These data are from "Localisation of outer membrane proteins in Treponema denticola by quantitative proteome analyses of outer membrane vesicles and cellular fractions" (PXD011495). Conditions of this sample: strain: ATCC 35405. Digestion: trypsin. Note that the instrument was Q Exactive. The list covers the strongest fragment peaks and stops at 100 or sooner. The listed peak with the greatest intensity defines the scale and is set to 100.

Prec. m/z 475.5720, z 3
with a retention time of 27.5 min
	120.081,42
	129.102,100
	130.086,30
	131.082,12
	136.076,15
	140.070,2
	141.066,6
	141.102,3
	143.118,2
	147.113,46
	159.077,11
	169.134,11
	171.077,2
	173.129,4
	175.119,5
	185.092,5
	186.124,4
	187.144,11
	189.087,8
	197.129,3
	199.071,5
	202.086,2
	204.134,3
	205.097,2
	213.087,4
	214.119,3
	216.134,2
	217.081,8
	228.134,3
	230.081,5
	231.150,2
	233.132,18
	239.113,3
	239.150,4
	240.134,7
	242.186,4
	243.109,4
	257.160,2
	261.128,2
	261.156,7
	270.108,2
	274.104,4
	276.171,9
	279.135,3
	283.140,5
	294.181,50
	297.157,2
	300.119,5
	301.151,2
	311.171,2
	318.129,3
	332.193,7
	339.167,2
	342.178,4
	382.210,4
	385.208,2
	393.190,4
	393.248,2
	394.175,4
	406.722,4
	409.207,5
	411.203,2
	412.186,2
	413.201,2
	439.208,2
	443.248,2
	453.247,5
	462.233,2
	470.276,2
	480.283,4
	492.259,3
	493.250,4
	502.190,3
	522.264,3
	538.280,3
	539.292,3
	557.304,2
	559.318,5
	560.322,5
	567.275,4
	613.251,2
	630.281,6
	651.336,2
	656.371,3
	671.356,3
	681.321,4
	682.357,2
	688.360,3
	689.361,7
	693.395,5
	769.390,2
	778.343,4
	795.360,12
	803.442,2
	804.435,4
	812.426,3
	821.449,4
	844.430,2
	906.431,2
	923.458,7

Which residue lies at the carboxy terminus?
Lysine (K)

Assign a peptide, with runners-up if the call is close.
* ASETLKNNSADFK (99%)

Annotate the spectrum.
y1	147.113
y2	294.181
y3	409.207
y5	567.275
y6	681.321
y7	795.360
y8	923.458
y8 2+	462.233
b2	159.077
y1-H2O	129.102
y1-NH3	130.086
y2-H2O	276.171
y7-NH3	778.343
y8-NH3	906.431
b2-H2O	141.066
b3-H2O	270.108
a2	131.082
SAD internal	274.104
SET-H2O internal	300.119
SET internal	318.129
LKNN internal	470.276
imm. F	120.081